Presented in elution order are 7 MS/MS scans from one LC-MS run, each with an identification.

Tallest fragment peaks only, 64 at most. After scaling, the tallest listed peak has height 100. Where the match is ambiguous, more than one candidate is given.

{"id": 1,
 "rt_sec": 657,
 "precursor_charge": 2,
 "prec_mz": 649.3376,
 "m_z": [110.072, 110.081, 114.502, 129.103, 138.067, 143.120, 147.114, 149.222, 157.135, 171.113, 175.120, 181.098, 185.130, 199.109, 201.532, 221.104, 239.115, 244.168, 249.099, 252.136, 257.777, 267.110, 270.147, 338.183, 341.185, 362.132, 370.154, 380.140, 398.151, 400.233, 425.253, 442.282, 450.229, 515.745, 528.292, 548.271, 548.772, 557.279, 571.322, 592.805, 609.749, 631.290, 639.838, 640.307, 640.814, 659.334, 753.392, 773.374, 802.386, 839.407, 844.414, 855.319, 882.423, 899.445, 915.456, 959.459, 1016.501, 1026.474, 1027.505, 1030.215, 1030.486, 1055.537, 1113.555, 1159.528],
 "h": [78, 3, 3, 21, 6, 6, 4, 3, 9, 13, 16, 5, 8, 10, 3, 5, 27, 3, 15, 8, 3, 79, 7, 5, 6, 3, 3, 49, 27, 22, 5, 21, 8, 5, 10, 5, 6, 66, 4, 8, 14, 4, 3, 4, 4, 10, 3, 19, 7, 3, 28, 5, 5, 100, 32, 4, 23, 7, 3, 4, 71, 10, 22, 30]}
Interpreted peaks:
| m/z | ion |
|---|---|
| 157.135 | a2+ |
| 175.120 | y1+ |
| 185.130 | b2+ |
| 252.136 | int APT-H2O |
| 270.147 | int APT |
| 341.185 | int APTA |
| 400.233 | y3+ |
| 528.292 | y4+ |
| 548.271 | y10-H2O++ |
| 548.772 | y10-NH3++ |
| 557.279 | y10++ |
| 592.805 | y11++ |
| 659.334 | y5+ |
| 773.374 | y6+ |
| 844.414 | y7+ |
| 915.456 | y8+ |
| 1016.501 | y9+ |
| 1113.555 | y10+ |
Suggested sequence: IAPTAANMQPQR
Confidence in the match: fairly confident, 90%
Competing matches: none close
Calculated mass: 1296.6609 Da
Explained intensity: 30%
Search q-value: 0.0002
Organism: Acididesulfobacillus acetoxydans

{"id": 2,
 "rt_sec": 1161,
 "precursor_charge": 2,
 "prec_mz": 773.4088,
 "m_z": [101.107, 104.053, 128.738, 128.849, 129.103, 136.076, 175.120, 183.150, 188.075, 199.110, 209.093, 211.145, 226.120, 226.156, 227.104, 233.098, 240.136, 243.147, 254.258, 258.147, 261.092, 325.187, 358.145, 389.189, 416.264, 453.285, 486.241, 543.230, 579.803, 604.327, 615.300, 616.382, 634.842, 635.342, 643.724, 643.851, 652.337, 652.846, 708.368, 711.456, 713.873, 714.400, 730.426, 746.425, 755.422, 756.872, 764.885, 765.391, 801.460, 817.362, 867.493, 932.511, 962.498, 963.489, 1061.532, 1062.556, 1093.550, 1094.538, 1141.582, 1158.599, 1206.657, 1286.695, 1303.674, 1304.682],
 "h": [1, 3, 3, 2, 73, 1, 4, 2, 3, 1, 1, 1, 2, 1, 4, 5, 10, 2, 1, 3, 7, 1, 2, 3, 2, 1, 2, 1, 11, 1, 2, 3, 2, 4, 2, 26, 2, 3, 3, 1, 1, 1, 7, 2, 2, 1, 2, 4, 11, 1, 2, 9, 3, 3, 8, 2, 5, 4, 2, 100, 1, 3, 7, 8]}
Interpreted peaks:
| m/z | ion |
|---|---|
| 101.107 | a1+ |
| 104.053 | imm M |
| 175.120 | y1+ |
| 226.120 | b2-NH3+ |
| 243.147 | b2+ |
| 453.285 | b4+ |
| 652.337 | y12++ |
| 746.425 | y7+ |
| 962.498 | y9+ |
| 1303.674 | y12+ |
| 1304.682 | y12+ 13C |
Suggested sequence: KNPIMSENISGLSR
Confidence in the match: fairly confident, 90%
Competing matches: none close
Calculated mass: 1544.7981 Da
Explained intensity: 9%
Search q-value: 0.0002
Organism: Acididesulfobacillus acetoxydans
Apparently also in the isolation window: MEKPEMANSLGAIR/2 at m/z 773.89, with b2+ 261.092, b3+ 389.189, y4+ 416.264, b4+ 486.241, y6+ 616.382, y7+ 730.426, y8+ 801.460, b7+ 817.362, y9+ 932.511, y11+ 1158.599, y12+ 1286.695

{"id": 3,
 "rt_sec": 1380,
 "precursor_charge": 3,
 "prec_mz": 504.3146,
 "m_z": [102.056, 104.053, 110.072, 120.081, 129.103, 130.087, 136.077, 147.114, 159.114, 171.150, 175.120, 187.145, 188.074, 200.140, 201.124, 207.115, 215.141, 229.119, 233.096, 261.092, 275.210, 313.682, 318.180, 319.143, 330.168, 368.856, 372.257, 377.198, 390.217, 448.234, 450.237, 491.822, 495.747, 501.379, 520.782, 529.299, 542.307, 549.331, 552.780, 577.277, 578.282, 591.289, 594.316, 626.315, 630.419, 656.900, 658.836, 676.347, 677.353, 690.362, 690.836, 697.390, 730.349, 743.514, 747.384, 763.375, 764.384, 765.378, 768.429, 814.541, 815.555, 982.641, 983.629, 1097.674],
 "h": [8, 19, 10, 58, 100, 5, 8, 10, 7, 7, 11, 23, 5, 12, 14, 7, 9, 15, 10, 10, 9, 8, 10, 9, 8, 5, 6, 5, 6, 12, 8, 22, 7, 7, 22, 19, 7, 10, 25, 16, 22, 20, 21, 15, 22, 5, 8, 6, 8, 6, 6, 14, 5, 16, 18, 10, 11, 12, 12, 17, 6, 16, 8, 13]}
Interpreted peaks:
| m/z | ion |
|---|---|
| 102.056 | imm E |
| 129.103 | y1-H2O+ |
| 130.087 | y1-NH3+ |
| 147.114 | y1+ |
| 200.140 | b2+ |
| 275.210 | y2+ |
| 313.682 | b6++ |
| 330.168 | int TID |
| 372.257 | y6++ |
| 491.822 | y9++ |
| 501.379 | y4+ |
| 529.299 | b5+ |
| 549.331 | y10++ |
| 630.419 | y5+ |
| 697.390 | b7+ |
| 743.514 | y6+ |
| 768.429 | b8+ |
| 814.541 | y7+ |
| 982.641 | y9+ |
| 1097.674 | y10+ |
Suggested sequence: AKTIDPAALELLKK
Confidence in the match: confident, 99%
Competing matches: none close
Calculated mass: 1509.9130 Da
Explained intensity: 39%
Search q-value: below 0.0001
Organism: Acididesulfobacillus acetoxydans
Apparently also in the isolation window: MKDLNAASVEAAMR/3 at m/z 502.92, with y1+ 175.120, y3+ 377.198, y4+ 448.234, y5+ 577.277, y6+ 676.347

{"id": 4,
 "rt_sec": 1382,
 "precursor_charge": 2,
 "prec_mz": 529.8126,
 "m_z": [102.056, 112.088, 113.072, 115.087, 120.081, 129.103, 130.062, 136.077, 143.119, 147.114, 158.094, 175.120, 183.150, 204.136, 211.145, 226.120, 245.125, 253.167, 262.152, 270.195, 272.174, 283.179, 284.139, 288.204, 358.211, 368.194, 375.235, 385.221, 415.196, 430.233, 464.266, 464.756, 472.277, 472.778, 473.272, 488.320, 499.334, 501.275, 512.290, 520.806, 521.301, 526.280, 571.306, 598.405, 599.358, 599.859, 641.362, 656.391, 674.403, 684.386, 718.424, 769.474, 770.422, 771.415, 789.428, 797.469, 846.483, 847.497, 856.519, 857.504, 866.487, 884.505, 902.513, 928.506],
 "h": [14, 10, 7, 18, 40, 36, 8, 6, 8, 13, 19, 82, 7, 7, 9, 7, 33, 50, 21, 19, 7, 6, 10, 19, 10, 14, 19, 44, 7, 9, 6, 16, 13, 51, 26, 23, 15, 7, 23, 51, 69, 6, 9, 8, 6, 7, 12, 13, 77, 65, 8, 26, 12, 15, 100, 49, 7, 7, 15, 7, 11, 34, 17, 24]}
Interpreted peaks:
| m/z | ion |
|---|---|
| 112.088 | imm R-NH3 |
| 158.094 | y1-NH3+ |
| 175.120 | y1+ |
| 245.125 | y2-NH3+ |
| 253.167 | b2-NH3+ |
| 262.152 | y2+ |
| 270.195 | b2+ |
| 358.211 | y3-NH3+ |
| 368.194 | b3-NH3+ |
| 375.235 | y3+ |
| 385.221 | b3+ |
| 415.196 | int DWL |
| 464.266 | y7-H2O++ |
| 464.756 | y7-NH3++ |
| 473.272 | y7++ |
| 488.320 | y4+ |
| 520.806 | p-H2O++ |
| 521.301 | p-NH3++ |
| 571.306 | b4+ |
| 656.391 | y5-H2O+ |
| 674.403 | y5+ |
| 684.386 | b5+ |
| 769.474 | a6+ |
| 771.415 | y6-H2O+ |
| 789.428 | y6+ |
| 797.469 | b6+ |
| 866.487 | b7-H2O+ |
| 884.505 | b7+ |
| 928.506 | y7-NH3+ |
Suggested sequence: LRDWLISR
Confidence in the match: confident, 99%
Competing matches: none close
Calculated mass: 1057.6033 Da
Explained intensity: 67%
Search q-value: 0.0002
Organism: Acididesulfobacillus acetoxydans

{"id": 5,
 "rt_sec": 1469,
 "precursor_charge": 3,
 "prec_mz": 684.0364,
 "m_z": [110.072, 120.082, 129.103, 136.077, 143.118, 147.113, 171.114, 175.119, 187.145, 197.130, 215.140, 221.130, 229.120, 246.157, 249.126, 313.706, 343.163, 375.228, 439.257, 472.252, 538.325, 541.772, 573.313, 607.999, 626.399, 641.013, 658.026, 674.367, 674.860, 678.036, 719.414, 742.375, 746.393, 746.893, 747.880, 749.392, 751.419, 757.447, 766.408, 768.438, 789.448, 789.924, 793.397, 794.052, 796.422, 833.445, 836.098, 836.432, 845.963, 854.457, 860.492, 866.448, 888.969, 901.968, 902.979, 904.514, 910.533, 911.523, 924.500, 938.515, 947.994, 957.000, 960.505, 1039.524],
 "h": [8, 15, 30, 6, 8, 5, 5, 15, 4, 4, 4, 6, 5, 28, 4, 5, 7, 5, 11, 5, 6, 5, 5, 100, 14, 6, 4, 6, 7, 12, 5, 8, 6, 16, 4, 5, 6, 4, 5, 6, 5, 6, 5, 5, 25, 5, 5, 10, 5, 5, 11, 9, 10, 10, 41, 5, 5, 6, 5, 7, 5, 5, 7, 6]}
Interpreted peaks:
| m/z | ion |
|---|---|
| 120.082 | imm F |
| 136.077 | imm Y |
| 175.119 | y1+ |
| 229.120 | b2+ |
| 246.157 | y2+ |
| 343.163 | b3+ |
| 472.252 | y4+ |
| 607.999 | y16+++ |
| 678.036 | p-H2O+++ |
| 746.393 | y13-H2O++ |
| 746.893 | y13-NH3++ |
| 789.924 | b14++ |
| 796.422 | y14-NH3++ |
| 845.963 | y15-NH3++ |
| 902.979 | b16++ |
Suggested sequence: LDNVVYRLGFASSRPEAR
Confidence in the match: fairly confident, 90%
Competing matches: none close
Calculated mass: 2049.0756 Da
Explained intensity: 47%
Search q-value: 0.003
Organism: Acididesulfobacillus acetoxydans

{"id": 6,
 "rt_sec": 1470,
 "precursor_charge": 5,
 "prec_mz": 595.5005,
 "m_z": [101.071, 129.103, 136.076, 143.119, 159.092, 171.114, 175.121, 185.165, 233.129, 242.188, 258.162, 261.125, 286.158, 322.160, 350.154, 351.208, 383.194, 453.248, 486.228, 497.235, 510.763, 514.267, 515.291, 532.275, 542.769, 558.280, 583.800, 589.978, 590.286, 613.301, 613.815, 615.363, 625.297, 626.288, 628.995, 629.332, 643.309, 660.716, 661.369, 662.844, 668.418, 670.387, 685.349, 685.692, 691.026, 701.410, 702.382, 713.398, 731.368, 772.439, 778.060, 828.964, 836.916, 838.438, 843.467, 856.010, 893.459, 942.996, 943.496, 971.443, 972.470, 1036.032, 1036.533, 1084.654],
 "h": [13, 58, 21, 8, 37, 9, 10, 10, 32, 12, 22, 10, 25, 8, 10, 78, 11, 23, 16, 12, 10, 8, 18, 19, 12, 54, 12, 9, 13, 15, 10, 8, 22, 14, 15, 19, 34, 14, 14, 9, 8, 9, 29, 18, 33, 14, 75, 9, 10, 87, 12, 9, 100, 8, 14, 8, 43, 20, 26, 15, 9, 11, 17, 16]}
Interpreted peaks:
| m/z | ion |
|---|---|
| 101.071 | a1+ |
| 136.076 | imm Y |
| 143.119 | int GL-CO |
| 159.092 | imm W |
| 171.114 | int GL |
| 175.121 | y1+ |
| 233.129 | int PY-CO |
| 258.162 | int WV-CO |
| 261.125 | int PY |
| 286.158 | int WV |
| 322.160 | int YW-CO |
| 350.154 | int YW |
| 383.194 | b4-NH3+ |
| 497.235 | b5-H2O+ |
| 558.280 | y14+++ |
| 613.301 | y10++ |
| 625.297 | b6-H2O+ |
| 626.288 | b6-NH3+ |
| 628.995 | y16+++ |
| 629.332 | y16+++ 13C |
| 643.309 | b6+ |
| 662.844 | y11++ |
| 685.349 | y6-NH3+ |
| 691.026 | y17+++ |
| 702.382 | y6+ |
| 731.368 | y12++ |
| 836.916 | y14++ |
| 893.459 | y15++ |
| 942.996 | y16++ |
| 943.496 | y16++ 13C |
| 1036.032 | y17++ |
| 1036.533 | y17++ 13C |
Suggested sequence: QGLTDQPYWVLPNHVHRDDPETTVR
Confidence in the match: fairly confident, 90%
Competing matches: none close
Calculated mass: 2972.4529 Da
Explained intensity: 57%
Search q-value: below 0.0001
Organism: Acididesulfobacillus acetoxydans

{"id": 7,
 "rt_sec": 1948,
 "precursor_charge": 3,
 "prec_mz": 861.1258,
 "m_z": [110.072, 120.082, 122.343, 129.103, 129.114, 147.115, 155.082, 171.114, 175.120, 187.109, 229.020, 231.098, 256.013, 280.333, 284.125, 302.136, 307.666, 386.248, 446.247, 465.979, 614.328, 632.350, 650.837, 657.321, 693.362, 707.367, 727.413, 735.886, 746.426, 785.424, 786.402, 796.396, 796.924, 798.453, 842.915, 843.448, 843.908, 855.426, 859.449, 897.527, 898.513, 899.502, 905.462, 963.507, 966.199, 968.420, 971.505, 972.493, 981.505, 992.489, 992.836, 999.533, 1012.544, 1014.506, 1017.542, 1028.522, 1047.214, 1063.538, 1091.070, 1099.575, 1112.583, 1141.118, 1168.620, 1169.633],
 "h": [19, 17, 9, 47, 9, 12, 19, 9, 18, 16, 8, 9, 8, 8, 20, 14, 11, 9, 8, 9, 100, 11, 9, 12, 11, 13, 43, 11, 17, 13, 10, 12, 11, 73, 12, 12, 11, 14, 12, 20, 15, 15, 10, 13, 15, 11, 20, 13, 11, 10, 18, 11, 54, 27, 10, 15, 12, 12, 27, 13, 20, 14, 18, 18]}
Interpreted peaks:
| m/z | ion |
|---|---|
| 129.114 | imm R |
| 155.082 | b2-H2O+ |
| 171.114 | int LG |
| 175.120 | y1+ |
| 231.098 | int TE |
| 284.125 | b3-H2O+ |
| 302.136 | b3+ |
| 307.666 | y6++ |
| 614.328 | y6+ |
| 632.350 | y13-H2O++ |
| 657.321 | b7+ |
| 707.367 | b13++ |
| 727.413 | y7+ |
| 735.886 | b14++ |
| 798.453 | y8+ |
| 842.915 | b16++ |
| 855.426 | p-NH3+++ |
| 897.527 | y9+ |
| 1012.544 | y10+ |
| 1091.070 | y21++ |
| 1168.620 | y12+ |
| 1169.633 | y12+ 13C |
Suggested sequence: ATEVGQALRMENLGVDVALPAEAAR
Confidence in the match: fairly confident, 90%
Competing matches: none close
Calculated mass: 2580.3330 Da
Explained intensity: 48%
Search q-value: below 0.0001
Organism: Acididesulfobacillus acetoxydans

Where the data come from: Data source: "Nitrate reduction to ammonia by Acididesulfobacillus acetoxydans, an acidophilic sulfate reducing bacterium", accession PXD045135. The sample was obtained from Acididesulfobacillus acetoxydans. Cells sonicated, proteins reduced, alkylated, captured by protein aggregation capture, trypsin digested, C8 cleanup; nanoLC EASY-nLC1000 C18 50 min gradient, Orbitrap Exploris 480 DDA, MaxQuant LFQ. Conditions of this sample: strain: DSM 29876; material: cells; medium: anoxic basal medium with glycerol and yeast extract; time: mid-exponential phase; treatment: sulfate as electron acceptor (20 mM sulfate). Digestion of the proteins employed trypsin. Data were collected with HCD fragmentation on Orbitrap Exploris 480.